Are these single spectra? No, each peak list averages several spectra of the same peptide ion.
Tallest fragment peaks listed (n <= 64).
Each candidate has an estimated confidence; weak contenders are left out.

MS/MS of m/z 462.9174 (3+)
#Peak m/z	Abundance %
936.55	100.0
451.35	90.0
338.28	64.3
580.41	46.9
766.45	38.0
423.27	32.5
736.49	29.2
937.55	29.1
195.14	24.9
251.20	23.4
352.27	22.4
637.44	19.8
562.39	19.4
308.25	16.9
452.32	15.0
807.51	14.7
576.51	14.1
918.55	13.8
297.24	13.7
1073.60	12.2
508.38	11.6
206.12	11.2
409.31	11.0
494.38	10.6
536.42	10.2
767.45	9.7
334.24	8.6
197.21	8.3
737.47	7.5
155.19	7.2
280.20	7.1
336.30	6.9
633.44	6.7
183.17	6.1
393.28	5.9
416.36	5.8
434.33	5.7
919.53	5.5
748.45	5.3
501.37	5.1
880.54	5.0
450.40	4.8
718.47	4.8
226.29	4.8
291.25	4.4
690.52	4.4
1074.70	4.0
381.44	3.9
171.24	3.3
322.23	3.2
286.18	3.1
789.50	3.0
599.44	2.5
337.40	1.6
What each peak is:
338.28  y2 +YR
580.41  y4 +EI
766.45  y6 +DA
1073.60  y9 +HGI
508.38  b5
736.49  b7 +ID
807.51  b8 +A
562.39  y4-H2O
633.44  y5-H2O
748.45  y6-H2O
183.17  b2-H2O
297.24  b3-NH3
718.47  b7-H2O
789.50  b8-H2O
451.35  y3 or b4
918.55  b9-H2O or y8-H2O
936.55  y8 or b9
737.47  b7 isotope
767.45  y6 isotope
1074.70  y9 isotope
Leading candidate: VTLHGIDAEIYR
Assignment confidence: confident, 99%
Next best: none
Elemental formula: C62H99N17O19; Monoisotopic mass: 1385.7303 Da; Intensity explained: 59%; Cleavages seen: 6 of 11

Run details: Organism of origin: Zea mays. Fragmentation used: HCD. Low-resolution MS/MS; allow 0.5 m/z on fragment masses.